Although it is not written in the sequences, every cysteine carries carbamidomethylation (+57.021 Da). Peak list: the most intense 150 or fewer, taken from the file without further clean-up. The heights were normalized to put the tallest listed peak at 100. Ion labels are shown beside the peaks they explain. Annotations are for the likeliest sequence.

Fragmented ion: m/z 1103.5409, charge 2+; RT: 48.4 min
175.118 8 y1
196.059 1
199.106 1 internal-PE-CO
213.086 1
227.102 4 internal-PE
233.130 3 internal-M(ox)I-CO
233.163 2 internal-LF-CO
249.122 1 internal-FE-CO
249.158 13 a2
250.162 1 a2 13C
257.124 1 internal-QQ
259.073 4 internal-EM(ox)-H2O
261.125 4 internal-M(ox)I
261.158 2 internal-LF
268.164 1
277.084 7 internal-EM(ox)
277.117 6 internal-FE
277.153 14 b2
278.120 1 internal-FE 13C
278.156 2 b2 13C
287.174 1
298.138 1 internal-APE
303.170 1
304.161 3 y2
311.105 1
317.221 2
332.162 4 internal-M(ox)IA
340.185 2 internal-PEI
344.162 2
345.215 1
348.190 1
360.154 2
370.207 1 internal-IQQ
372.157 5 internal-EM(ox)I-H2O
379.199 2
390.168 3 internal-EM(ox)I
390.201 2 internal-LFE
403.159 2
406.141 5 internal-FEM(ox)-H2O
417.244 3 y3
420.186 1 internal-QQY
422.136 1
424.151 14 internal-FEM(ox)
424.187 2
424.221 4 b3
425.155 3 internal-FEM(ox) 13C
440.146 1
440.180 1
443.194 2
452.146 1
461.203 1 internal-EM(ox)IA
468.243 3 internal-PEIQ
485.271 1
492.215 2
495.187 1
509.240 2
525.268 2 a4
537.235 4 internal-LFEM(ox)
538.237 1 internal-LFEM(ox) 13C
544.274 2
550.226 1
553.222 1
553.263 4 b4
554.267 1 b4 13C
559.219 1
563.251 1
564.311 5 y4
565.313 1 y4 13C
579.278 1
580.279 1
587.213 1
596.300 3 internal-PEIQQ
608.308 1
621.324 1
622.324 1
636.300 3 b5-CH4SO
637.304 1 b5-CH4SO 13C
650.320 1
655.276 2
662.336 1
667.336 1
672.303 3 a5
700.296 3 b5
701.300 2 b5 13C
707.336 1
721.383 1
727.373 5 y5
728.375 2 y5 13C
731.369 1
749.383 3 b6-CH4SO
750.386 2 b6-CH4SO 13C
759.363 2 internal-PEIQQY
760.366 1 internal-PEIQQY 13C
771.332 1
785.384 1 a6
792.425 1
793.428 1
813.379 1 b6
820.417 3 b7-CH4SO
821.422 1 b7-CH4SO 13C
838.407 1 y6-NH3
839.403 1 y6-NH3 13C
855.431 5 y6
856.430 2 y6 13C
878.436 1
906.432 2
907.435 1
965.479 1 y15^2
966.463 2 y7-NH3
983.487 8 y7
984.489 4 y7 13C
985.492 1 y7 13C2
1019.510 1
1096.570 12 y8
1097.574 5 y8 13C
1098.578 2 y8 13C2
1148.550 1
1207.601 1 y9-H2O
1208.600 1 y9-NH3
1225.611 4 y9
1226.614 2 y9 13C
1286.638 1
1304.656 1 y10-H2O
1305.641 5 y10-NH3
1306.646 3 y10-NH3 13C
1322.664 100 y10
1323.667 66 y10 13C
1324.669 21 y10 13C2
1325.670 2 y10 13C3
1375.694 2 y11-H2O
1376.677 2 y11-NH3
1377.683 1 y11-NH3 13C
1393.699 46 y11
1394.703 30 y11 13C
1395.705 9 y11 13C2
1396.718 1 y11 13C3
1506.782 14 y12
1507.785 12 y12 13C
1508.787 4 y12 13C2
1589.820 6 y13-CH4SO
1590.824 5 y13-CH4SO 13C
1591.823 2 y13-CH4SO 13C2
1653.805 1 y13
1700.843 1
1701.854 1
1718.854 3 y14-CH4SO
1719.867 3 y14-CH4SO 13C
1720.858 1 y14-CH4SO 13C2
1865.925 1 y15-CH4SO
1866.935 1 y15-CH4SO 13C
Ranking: {"YLFEM(ox)IAPEIQQYFIER": "confident"}
Mods: oxidation on M5 | Theoretical neutral mass: 2205.0816 Da | Precursor mass error: -6.5 ppm | Bond coverage: 15 of 16 | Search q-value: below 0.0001 | Protein: Ferredoxin-dependent glutamate synthase (Fjoh_2409, A5FH79) | Neutral mass: 2205.067 Da

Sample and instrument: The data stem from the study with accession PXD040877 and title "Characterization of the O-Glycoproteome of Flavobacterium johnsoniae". This sample is of Flavobacterium johnsoniae UW101 origin. Experimental condition: strain: UW101; material: soluble fraction; extract: SDS-PAGE gel bands, trypsin digest. Digestion protease: trypsin. The measurements were made on Orbitrap Fusion Lumos.